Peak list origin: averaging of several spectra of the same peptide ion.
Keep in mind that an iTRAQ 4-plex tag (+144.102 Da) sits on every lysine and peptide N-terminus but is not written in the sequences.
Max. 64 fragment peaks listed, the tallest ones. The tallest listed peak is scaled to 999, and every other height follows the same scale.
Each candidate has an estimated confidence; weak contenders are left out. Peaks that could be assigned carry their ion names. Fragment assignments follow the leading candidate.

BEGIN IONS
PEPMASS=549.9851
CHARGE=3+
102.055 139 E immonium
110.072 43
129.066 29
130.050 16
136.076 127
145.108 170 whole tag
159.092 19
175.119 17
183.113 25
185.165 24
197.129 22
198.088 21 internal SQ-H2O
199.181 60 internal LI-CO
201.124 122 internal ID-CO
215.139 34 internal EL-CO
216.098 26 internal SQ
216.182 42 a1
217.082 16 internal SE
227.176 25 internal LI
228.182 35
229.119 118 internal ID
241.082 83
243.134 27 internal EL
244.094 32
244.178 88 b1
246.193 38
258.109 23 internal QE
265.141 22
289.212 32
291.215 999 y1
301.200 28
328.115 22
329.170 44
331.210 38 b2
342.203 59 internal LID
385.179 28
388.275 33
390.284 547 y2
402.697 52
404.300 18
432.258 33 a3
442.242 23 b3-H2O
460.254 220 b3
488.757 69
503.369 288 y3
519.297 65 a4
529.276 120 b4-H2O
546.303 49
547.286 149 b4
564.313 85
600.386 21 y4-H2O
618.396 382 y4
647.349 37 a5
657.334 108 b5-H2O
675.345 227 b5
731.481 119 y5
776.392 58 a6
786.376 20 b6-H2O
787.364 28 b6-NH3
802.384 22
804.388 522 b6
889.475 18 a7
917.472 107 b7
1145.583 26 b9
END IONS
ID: VSESQELIDLVK
Confidence: 99%
Mods: only the fixed ones
Cleavages seen: 11 of 11
Protein: Adenosine deaminase (ADA, Q8IJA9)
Position in protein: 261-272
Taxon: Plasmodium falciparum
Residues the ladder does not order: none

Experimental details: Species sampled: Plasmodium falciparum. The fragments were produced by HCD.